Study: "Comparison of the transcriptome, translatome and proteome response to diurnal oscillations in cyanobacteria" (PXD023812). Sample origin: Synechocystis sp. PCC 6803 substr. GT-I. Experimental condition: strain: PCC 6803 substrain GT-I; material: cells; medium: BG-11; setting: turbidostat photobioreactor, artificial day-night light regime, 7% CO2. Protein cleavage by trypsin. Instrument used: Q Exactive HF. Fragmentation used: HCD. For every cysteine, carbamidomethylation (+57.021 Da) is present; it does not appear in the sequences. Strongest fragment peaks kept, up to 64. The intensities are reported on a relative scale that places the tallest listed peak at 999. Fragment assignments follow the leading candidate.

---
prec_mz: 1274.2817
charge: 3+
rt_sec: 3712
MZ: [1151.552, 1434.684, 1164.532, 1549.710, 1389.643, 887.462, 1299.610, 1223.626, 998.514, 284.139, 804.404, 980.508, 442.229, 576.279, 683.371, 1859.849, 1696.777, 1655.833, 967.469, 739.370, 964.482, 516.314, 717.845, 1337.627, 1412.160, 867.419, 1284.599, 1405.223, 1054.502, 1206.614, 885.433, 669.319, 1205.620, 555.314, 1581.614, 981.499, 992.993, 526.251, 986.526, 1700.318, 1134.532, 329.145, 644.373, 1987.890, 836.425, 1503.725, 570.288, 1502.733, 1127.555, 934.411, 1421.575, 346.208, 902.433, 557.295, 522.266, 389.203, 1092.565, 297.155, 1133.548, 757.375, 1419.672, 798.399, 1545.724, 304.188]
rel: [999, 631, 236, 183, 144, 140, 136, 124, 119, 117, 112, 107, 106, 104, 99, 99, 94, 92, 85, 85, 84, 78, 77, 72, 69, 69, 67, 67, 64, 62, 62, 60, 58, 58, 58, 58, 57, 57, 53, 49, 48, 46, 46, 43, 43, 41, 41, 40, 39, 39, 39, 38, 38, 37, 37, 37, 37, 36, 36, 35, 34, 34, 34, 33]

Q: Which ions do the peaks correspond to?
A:
y3 +QAK 346.21
y5 +GL 516.31
y6 +Q 644.37
y7 +C 804.40
y8 +Y 967.47
y9 +S 1054.50
y10 +P 1151.55
y10(2+) 576.28
y11 +W 1337.63
y11(2+) 669.32
y12 +P 1434.68
y12(2+) 717.85
y13 +D 1549.71
y14 +F 1696.78
y15 +Y 1859.85
y16 +Q 1987.89
y23(2+) 1299.61
y25(2+) +PQ 1412.16
b4 442.23
b5 +L 555.31
b6 +Q 683.37
b7 +N[+0.9840] 798.40
b8 +S 885.43
b9 +L 998.51
b11 +PQ 1223.63
y10-H2O 1133.55
y10-NH3 1134.53
b8-H2O 867.42
b9-H2O 980.51
b11-H2O 1205.62
PW internal 284.14
PQA internal 297.16
EAQ internal 329.15
PQPQA internal 522.27
b11-H2O+i 1206.61

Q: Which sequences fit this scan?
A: IEAQLQN[+0.9840]SLPQPQAGGSLQYFDPWPSYCQGLQAK
Reliability: 98%
Not ruled out: nothing close